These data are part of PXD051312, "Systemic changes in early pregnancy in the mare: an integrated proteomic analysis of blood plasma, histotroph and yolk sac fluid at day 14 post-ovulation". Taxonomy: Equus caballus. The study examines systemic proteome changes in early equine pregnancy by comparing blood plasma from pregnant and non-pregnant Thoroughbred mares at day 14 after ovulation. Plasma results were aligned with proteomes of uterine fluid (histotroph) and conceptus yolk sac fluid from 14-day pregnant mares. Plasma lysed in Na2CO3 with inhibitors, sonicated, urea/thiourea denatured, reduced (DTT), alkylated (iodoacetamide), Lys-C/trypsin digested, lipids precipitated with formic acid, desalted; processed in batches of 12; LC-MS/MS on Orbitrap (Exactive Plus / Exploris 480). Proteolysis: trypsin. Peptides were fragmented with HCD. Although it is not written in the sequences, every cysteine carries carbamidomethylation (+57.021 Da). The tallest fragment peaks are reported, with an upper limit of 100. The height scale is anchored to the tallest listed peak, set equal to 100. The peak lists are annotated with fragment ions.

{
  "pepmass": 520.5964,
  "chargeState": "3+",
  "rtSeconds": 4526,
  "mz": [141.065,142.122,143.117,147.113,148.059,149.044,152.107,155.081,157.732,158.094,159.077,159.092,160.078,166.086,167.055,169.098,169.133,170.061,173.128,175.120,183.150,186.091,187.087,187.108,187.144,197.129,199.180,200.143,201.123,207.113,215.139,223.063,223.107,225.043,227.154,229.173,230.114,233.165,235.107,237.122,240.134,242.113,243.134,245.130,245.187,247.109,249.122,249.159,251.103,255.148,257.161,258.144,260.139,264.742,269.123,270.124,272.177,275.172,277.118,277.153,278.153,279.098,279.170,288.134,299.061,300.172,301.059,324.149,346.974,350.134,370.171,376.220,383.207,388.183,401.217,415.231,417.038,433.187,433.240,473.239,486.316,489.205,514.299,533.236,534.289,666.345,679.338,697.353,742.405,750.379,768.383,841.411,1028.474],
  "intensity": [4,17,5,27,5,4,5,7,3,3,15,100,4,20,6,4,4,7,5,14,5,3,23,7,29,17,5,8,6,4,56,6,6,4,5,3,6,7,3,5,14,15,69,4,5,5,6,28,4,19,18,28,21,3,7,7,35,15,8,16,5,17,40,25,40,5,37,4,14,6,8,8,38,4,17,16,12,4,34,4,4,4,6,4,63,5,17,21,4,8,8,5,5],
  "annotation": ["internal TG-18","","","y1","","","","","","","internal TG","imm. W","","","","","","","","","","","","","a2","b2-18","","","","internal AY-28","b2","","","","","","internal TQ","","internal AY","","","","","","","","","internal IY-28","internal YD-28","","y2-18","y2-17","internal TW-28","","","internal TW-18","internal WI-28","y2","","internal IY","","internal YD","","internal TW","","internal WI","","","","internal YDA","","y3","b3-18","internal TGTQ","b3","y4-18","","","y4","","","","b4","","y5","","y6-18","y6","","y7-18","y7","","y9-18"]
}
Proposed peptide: ITWIYDAYTGTQK
Confidence in the match: very high, 99%
Modified residues: none
Elemental formula: C73H106N16O22
Share of listed intensity explained: 57%
Backbone bonds with an ion: 10 of 12
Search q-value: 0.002
Source protein: protein-glutamine gamma-glutamyltransferase (TGM3, F6YMM5)
Position in protein: 399-411
Taxon: Equus caballus
Stretches of unproven order: I1-T2, Y5-D6